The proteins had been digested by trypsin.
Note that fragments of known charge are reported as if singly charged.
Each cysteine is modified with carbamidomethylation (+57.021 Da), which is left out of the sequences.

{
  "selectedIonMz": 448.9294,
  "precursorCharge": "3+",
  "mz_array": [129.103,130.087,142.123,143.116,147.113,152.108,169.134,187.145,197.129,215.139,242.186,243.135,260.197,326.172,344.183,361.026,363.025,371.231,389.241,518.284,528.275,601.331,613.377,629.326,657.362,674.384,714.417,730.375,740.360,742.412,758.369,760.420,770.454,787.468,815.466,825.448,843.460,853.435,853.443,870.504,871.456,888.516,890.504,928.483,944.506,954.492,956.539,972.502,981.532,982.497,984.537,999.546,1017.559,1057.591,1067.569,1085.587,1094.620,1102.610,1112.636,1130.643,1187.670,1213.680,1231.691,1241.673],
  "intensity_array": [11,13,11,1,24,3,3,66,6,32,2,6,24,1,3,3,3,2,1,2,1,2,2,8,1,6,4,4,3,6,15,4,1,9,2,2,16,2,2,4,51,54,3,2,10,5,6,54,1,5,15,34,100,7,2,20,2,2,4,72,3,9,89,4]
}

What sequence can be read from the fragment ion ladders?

In neutral form, the 3+ precursor at m/z 448.9294 has a mass of 1343.766 Da.

y-ion ladder, read starting at the C-terminus, from H2O plus a proton (19.018):
y1 147.113: +128.095 = K
y2 260.197: +113.084 = L/I
y3 389.241: +129.044 = E
y4 518.284: +129.043 = E
y5 674.384: +156.100 = R
y6 787.468: +113.084 = L/I
y7 888.516: +101.048 = T
y8 1017.559: +129.043 = E
y9 1130.643: +113.084 = L/I
y10 1231.691: +101.048 = T
End of the y ladder to MH+: 113.08 = L/I

b series, N-terminal end first, starting from the mass of a proton (1.007):
b2 215.139: +214.132 = maybe L/I + T; order not shown
b 956.539: +741.400 = a gap, left open
b 1085.587: +129.048 = E
Gap from the last b ion to MH+ - H2O: 241.18 = maybe K + L/I; order not shown

Answer: the peptide is ITLETLREEIK, with calculated mass 1343.766 Da. The steps do not tell L from I, so the letters chosen there are not shown by the ladders.

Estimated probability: 99%
Peak assignments:
ion	m/z
y1	147.113
y2	260.197
y3	389.241
y4	518.284
y5	674.384
y6	787.468
y7	888.516
y8	1017.559
y9	1130.643
y10	1231.691
b2	215.139
b8	956.539
b9	1085.587
y1-H2O	129.103
y1-NH3	130.087
y2-H2O	242.186
y3-H2O	371.231
y5-NH3	657.362
y7-H2O	870.504
y8-H2O	999.546
y9-H2O	1112.636
y10-H2O	1213.680
b2-H2O	197.129
b9-H2O	1067.569
a2	187.145
a9	1057.591
internal LE	243.135
internal TLE-H2O	326.172
internal TLE	344.183
internal LREE	528.275